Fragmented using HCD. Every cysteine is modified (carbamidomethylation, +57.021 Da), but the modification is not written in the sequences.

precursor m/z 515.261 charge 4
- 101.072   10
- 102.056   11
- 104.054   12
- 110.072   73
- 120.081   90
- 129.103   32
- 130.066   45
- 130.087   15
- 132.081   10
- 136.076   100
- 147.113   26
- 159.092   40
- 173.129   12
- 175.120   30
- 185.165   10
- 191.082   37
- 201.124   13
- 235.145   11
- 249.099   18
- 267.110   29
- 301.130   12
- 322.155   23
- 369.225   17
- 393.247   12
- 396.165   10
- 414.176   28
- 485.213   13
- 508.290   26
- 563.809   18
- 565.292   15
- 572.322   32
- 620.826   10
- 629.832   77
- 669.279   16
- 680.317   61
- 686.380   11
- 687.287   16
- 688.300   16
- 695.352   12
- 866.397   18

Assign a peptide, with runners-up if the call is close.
{"EHFWSIDQTEFRIPPR": "near certain"}

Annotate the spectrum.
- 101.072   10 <imm(Q)>
- 102.056   11 <a1>
- 104.054   12 <?>
- 110.072   73 <imm(H)>
- 120.081   90 <imm(F)>
- 129.103   32 <?>
- 130.066   45 <?>
- 130.087   15 <?>
- 132.081   10 <?>
- 136.076   100 <?>
- 147.113   26 <?>
- 159.092   40 <imm(W)>
- 173.129   12 <internal SI-CO>
- 175.120   30 <y1>
- 185.165   10 <?>
- 191.082   37 <?>
- 201.124   13 <internal SI>
- 235.145   11 <?>
- 249.099   18 <b2-H2O>
- 267.110   29 <b2>
- 301.130   12 <?>
- 322.155   23 <?>
- 369.225   17 <y3>
- 393.247   12 <y6++>
- 396.165   10 <b3-H2O>
- 414.176   28 <b3>
- 485.213   13 <?>
- 508.290   26 <y8++>
- 563.809   18 <y9-NH3++>
- 565.292   15 <?>
- 572.322   32 <y9++>
- 620.826   10 <y10-H2O++>
- 629.832   77 <y10++>
- 669.279   16 <b5-H2O>
- 680.317   61 <?>
- 686.380   11 <y11++>
- 687.287   16 <b5>
- 688.300   16 <?>
- 695.352   12 <?>
- 866.397   18 <?>

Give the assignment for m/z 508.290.
The peak at m/z 508.290 comes from y8++, that is, the last 8 residues (TEFRIPPR), charge 2+.

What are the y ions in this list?
y1, y3, y6, y8, y9, y10 and y11.

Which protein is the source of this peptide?
Myoferlin (MYOF, Q9NZM1), residues 1867 to 1882.